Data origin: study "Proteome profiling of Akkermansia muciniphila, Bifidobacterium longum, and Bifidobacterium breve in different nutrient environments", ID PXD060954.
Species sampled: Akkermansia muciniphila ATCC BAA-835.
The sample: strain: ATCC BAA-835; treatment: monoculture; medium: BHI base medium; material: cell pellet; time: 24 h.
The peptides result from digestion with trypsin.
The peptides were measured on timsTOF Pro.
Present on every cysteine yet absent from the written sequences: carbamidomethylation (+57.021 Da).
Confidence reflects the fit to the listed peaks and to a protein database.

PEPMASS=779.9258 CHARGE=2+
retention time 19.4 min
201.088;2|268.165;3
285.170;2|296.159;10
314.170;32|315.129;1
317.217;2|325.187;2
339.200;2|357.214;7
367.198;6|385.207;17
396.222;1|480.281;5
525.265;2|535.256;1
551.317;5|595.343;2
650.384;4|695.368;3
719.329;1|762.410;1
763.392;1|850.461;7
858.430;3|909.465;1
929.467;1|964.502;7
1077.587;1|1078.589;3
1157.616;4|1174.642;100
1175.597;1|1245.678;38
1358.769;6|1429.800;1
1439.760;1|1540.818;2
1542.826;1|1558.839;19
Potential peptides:
1) EALAPLNAEVAYAVK (prob. 99%)
PTMs: none | Chemical formula: C71H115N17O22 | Monoisotopic mass: 1557.8403 Da | Precursor error: -2.1 ppm | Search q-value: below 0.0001 | Measured neutral mass: 1557.837 Da | Residues the ladder does not order: A8-E9, A13-K15
Annotation:
201.088;2 = b2|268.165;3 = none
285.170;2 = none|296.159;10 = b3-H2O
314.170;32 = b3|315.129;1 = int. NAE
317.217;2 = y3|325.187;2 = int. PLN
339.200;2 = none|357.214;7 = a4
367.198;6 = b4-H2O|385.207;17 = b4
396.222;1 = int. APLN|480.281;5 = y4
525.265;2 = int. PLNAE|535.256;1 = none
551.317;5 = y5|595.343;2 = b6
650.384;4 = y6|695.368;3 = none
719.329;1 = none|762.410;1 = b8-H2O
763.392;1 = b8-NH3|850.461;7 = y8
858.430;3 = none|909.465;1 = b9
929.467;1 = none|964.502;7 = y9
1077.587;1 = y10|1078.589;3 = none
1157.616;4 = y11-NH3|1174.642;100 = y11
1175.597;1 = none|1245.678;38 = y12
1358.769;6 = y13|1429.800;1 = y14
1439.760;1 = none|1540.818;2 = none
1542.826;1 = none|1558.839;19 = prec